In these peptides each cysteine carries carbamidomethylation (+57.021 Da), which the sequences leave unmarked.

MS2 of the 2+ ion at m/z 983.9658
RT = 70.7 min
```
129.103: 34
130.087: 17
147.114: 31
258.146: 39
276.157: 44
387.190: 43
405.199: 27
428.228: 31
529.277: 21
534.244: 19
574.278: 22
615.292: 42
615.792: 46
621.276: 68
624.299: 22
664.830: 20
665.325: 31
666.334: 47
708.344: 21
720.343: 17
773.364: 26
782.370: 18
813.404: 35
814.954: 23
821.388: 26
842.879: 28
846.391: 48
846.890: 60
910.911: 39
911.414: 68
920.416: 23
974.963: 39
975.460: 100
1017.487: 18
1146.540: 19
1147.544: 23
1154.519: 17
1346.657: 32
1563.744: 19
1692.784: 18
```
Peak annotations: 147.114: y1, 276.157: y2, 405.199: y3, 534.244: y4, 621.276: y5, 720.343: y6, 821.388: y7, 1154.519: y10, 428.228: b4, 529.277: b5, 666.334: b6, 813.404: b7, 1017.487: b9, 1146.540: b10, 624.299: b11²⁺, 1346.657: b12, 846.391: b15²⁺, 910.911: b16²⁺, 129.103: y1-H2O, 130.087: y1-NH3, 258.146: y2-H2O, 387.190: y3-H2O, 615.292: b11-H2O²⁺, 664.830: b12-H2O²⁺, 665.325: b12-NH3²⁺, 708.344: b13-H2O²⁺, 773.364: b14-NH3²⁺, 974.963: prec-H2O²⁺, 975.460: prec-NH3²⁺, 615.792: b11-H2O²⁺ isotope, 846.890: b15²⁺ isotope, 911.414: b16²⁺ isotope, 1147.544: b10 isotope
Likeliest peptide: RAAETHFGFETVSEEEK
Match confidence: 99%
Modifications: none; Chemical formula: C85H127N23O31; Mass error: +5.2 ppm; Explained intensity: 89%; Bond coverage: 12 of 16; From protein: 2-methoxy-6-polyprenyl-1,4-benzoquinol methylase, mitochondrial (COQ5, Q5HYK3); Location: 48-64; Precursor neutral mass: 1965.917 Da

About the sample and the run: Sampled organism(s): Homo sapiens. Conditions of this sample: method: Q Exactive, LC-MS/MS. The enzyme used for digestion was trypsin. For these spectra the fragmentation method was HCD.